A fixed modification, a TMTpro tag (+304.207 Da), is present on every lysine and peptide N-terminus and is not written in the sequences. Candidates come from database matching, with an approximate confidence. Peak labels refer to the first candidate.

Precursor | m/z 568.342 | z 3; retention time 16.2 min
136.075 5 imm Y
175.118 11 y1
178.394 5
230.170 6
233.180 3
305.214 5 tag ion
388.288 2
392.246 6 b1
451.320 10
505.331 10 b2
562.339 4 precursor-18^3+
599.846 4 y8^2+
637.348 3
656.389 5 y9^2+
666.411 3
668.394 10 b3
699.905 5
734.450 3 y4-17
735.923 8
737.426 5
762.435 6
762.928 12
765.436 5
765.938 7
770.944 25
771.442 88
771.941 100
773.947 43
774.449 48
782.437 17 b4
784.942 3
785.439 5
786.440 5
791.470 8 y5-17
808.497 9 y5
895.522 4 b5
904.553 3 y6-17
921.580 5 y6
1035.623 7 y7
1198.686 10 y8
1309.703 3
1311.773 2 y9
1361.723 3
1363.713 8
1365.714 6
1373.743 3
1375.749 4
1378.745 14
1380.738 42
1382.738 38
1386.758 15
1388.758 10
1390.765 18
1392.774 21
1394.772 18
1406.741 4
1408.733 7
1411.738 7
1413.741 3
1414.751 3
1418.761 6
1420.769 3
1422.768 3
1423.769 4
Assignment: SLYNLGGSKR
How sure: confident, 99%
Modified residues: only the fixed ones; Formula: C63[13C]14H129N17[15N]4O21; Theoretical neutral mass: 1702.0023 Da; Intensity explained: 17%; Protein match: Keratin, type II cytoskeletal 5 (KRT5, P13647); Location: 64-73; Measured neutral mass: 1702.004 Da; Order not fixed by the main ion series: G6-K9

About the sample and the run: organism=Saccharomyces cerevisiae. Sample details: strain: W303; material: cells; genotype: wild type; medium: YEPD (yeast extract, peptone, glucose); method: TMT isobaric labelling. Proteolysis: trypsin. Precursors were fragmented using HCD.